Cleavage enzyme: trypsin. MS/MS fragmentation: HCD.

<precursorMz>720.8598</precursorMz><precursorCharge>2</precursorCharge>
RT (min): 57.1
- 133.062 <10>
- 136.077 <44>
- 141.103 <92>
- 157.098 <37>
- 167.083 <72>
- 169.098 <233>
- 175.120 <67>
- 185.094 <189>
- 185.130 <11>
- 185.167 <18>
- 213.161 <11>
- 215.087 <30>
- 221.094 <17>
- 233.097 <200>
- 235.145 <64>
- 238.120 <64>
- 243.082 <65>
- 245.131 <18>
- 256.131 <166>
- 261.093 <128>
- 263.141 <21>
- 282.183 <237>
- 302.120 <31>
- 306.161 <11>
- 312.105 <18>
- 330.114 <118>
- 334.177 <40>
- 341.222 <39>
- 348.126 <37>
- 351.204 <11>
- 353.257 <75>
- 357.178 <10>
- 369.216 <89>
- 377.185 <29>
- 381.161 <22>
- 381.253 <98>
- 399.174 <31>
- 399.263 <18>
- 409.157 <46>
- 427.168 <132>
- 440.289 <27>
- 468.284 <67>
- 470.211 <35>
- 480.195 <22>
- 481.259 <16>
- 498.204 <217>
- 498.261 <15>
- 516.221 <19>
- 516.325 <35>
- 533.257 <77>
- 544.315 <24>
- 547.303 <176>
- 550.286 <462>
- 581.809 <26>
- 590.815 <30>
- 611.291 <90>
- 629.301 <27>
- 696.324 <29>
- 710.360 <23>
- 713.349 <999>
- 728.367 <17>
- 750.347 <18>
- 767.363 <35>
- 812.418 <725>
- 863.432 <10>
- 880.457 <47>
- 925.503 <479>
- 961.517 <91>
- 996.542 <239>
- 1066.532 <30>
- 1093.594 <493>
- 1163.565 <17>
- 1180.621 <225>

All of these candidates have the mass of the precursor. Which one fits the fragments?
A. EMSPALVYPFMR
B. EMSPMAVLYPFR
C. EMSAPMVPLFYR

Chosen: A (EMSPALVYPFMR).

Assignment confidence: very high
Fragment matches: [(175.120, "y1 +R"), (306.161, "y2 +M"), (550.286, "y4 +PF"), (713.349, "y5 +Y"), (812.418, "y6 +V"), (925.503, "y7 +L"), (996.542, "y8 +A"), (1093.594, "y9 +P"), (547.303, "y9++"), (1180.621, "y10 +S"), (590.815, "y10++"), (261.093, "b2 +EM"), (348.126, "b3 +S"), (516.221, "b5 +PA"), (629.301, "b6 +L"), (728.367, "b7 +V"), (533.257, "y4-NH3"), (696.324, "y5-NH3"), (581.809, "y10-H2O++"), (243.082, "b2-H2O"), (330.114, "b3-H2O"), (427.168, "b4-H2O"), (498.204, "b5-H2O"), (611.291, "b6-H2O"), (710.360, "b7-H2O"), (233.097, "a2"), (141.103, "int PA-CO"), (157.098, "int SP-CO"), (167.083, "int SP-H2O"), (169.098, "int PA"), (185.094, "int SP"), (185.130, "int AL"), (185.167, "int LV-CO"), (213.161, "int LV"), (235.145, "int VY-CO"), (238.120, "int SPA-H2O"), (245.131, "int PF"), (256.131, "int SPA"), (263.141, "int VY"), (282.183, "int PAL"), (369.216, "int SPAL"), (381.253, "int PALV"), (544.315, "int PALVY"), (136.077, "imm. Y")]